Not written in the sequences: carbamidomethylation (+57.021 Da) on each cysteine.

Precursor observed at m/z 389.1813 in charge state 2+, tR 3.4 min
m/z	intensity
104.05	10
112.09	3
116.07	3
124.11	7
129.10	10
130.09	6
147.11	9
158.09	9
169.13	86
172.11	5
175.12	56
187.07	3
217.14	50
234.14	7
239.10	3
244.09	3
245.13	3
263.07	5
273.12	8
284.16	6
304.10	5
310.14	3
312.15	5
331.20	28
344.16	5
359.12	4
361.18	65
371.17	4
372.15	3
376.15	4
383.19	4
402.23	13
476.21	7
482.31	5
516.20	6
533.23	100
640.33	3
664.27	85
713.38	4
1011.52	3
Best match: IMGDADR
Estimated probability: 99%
Modifications: none
Elemental formula: C30H52N10O12S
Monoisotopic mass: 776.3487 Da
Precursor mass error: -0.8 ppm
Bonds covered: 5 of 6
Order not shown by the fragments: A5-D6
Identified fragments:
104.05	10	M immonium
112.09	3	R-NH3 immonium
116.07	3	?
124.11	7	?
129.10	10	?
130.09	6	?
147.11	9	?
158.09	9	y1-NH3
169.13	86	?
172.11	5	?
175.12	56	y1
187.07	3	int. DA
217.14	50	a2
234.14	7	?
239.10	3	?
244.09	3	int. GDA
245.13	3	b2
263.07	5	?
273.12	8	y2-NH3
284.16	6	?
304.10	5	int. MGD
310.14	3	?
312.15	5	?
331.20	28	?
344.16	5	y3-NH3
359.12	4	int. GDAD
361.18	65	y3
371.17	4	?
372.15	3	?
376.15	4	?
383.19	4	?
402.23	13	?
476.21	7	y4
482.31	5	?
516.20	6	y5-NH3
533.23	100	y5
640.33	3	?
664.27	85	y6
713.38	4	?
1011.52	3	?

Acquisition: The proteins had been digested by trypsin. The measurements were made on Orbitrap Fusion Lumos.